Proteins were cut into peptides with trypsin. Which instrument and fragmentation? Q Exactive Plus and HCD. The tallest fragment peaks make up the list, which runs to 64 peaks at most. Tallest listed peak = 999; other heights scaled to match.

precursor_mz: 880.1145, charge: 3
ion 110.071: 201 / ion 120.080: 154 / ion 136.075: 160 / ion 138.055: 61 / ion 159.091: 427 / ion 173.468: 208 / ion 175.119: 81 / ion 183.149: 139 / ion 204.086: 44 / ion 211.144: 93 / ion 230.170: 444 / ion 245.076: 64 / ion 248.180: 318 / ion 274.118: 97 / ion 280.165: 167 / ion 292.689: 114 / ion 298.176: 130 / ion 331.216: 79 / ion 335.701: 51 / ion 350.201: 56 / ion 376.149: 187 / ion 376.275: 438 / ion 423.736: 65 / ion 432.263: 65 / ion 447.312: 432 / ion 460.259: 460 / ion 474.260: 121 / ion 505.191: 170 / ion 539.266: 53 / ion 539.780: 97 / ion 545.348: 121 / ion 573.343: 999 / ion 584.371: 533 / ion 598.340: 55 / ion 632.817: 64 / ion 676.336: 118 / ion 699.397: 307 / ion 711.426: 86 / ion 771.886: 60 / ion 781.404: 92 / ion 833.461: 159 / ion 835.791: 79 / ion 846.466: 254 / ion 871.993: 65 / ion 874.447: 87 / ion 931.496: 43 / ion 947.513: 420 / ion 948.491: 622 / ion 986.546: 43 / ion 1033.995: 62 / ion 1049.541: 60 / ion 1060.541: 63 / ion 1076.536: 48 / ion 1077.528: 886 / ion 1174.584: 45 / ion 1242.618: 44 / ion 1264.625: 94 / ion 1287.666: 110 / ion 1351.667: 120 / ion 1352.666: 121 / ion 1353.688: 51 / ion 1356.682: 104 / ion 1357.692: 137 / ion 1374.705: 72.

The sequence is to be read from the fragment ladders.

Precursor m/z = 880.1145, charge = 3+, neutral mass = 2637.322 Da.

Starting from water plus a proton (19.018), the y series reads from the C-terminus:
y1 376.275: +357.257 = K(+229.16)
y2 447.312: +71.037 = A
y3 584.371: +137.059 = H
y4 699.397: +115.026 = D
y5 846.466: +147.069 = F
y6 947.513: +101.047 = T
y8 1264.625: +317.112 = a gap consistent with M + W
y9 1351.667: +87.042 = S
Delta mass, final y ion to intact peptide (MH+): 1286.66 = unidentified residues

From a start of one proton (1.007), the b ions read from the N-terminal end:
b1 331.216: +330.209 = T with the terminal +229.16
b2 460.259: +129.043 = E
b3 573.343: +113.084 = L/I
b5 833.461: +260.118 = a gap consistent with L/I + M(+15.99), or P + Y
b6 948.491: +115.030 = D
b7 1077.528: +129.037 = E
b8 1174.584: +97.056 = P
b9 1287.666: +113.082 = L/I
b10 1374.705: +87.039 = S

Reading, N- to C-terminus: (tmt)-TEL[260.118 Da]DEPLS[317.112 Da]TFDHAK(tmt) (unresolved stretches are given as masses). Each L may be isoleucine.

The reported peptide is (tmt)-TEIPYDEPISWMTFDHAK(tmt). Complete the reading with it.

260.118: PY, 260.116 by calculation
317.112: WM, 317.120 by calculation
Its calculated mass is 2637.319 Da, and the precursor gives 2637.322.

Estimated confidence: 0.99
Peak assignments:
| m/z | ion |
|---|---|
| 573.343 | b3+ |
| 1077.528 | b7+ |
| 948.491 | b6+ |
| 584.371 | y3+ |
| 460.259 | b2+ |
| 230.170 | tag ion |
| 376.275 | y1+ |
| 447.312 | y2+ |
| 159.091 | Imm-W |
| 947.513 | y6+ |
| 699.397 | y4+ |
| 846.466 | y5+ |
| 110.071 | Imm-H |
| 376.149 | int(PYD) |
| 505.191 | int(PYDE) |
| 280.165 | int(PIS-H2O) |
| 136.075 | Imm-Y |
| 833.461 | b5+ |
| 120.080 | Imm-F |
| 183.149 | int(IP-CO) |
| 1357.692 | b10-H2O+ iso1 |
| 298.176 | int(PIS) |
| 474.260 | y6++ |
| 1352.666 | y9+ iso1 |
| 545.348 | a3+ |
| 1351.667 | y9+ |
| 676.336 | y9++ |
| 292.689 | y3++ |
| 1287.666 | b9+ |
| 1356.682 | b10-H2O+ |
| 274.118 | int(SW) |
| 539.780 | y7++ |
| 1264.625 | y8+ |
| 211.144 | int(IP) |
| 781.404 | y11++ |
| 331.216 | b1+ |
| 1374.705 | b10+ |
| 432.263 | a2+ |
| 423.736 | y5++ |
| 245.076 | int(DE) |
| 632.817 | y8++ |
| 1060.541 | y7-H2O+ |
| 350.201 | y4++ |
| 1174.584 | b8+ |